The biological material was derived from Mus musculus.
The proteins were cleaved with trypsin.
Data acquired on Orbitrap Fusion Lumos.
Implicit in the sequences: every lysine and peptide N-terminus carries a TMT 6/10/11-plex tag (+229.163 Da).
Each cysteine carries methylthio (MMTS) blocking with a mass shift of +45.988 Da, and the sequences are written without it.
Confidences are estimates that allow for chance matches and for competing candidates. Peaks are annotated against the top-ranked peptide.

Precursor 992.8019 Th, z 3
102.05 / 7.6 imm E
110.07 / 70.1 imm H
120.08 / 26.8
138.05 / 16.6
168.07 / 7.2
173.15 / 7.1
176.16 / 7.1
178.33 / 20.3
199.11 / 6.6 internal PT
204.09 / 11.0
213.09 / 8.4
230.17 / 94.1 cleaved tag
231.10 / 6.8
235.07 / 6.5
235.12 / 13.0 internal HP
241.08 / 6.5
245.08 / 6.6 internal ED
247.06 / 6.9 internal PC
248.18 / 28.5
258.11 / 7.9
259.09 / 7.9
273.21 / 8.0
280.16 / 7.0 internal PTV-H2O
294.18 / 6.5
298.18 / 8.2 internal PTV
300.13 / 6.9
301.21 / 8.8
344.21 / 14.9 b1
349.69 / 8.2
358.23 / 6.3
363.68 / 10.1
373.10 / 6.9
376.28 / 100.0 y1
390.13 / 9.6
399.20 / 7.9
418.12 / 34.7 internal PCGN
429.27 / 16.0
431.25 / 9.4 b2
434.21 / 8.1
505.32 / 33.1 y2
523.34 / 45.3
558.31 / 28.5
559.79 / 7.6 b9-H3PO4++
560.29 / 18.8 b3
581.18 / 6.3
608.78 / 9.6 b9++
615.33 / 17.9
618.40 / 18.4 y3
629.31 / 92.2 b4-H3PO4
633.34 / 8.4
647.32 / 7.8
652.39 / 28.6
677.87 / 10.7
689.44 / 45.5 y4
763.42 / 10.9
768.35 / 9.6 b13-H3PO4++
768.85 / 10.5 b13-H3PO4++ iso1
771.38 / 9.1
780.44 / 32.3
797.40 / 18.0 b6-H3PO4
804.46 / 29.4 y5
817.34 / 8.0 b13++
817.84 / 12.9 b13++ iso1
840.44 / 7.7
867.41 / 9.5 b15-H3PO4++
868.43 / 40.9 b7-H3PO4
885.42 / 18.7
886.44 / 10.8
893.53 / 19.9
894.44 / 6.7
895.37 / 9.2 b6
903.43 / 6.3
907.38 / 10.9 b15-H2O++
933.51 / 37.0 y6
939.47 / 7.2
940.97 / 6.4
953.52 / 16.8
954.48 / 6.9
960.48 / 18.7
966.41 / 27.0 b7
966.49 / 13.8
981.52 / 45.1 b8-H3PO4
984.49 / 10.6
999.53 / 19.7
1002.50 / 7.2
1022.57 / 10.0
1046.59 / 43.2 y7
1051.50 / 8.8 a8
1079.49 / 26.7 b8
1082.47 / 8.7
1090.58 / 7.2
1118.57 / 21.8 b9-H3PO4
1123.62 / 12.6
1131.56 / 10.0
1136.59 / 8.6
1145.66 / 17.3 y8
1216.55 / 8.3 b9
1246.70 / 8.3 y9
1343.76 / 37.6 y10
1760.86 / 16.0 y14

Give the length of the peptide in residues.
Length: 23 residues.

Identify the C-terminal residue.
Lysine, written K.

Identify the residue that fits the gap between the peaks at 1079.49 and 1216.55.
Gap of 137.06 observed, consistent with residue mass 137.06 for histidine (H).

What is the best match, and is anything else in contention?
NSES(+79.97)PAAIHPCGNPTVIEDALEK (high, 99%)

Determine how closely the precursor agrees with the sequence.
The m/z calculates to 992.8131, so the error is -11.3 ppm.

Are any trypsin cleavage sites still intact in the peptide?
No.

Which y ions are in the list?
y1, y2, y3, y4, y5, y6, y7, y8, y9, y10 and y14.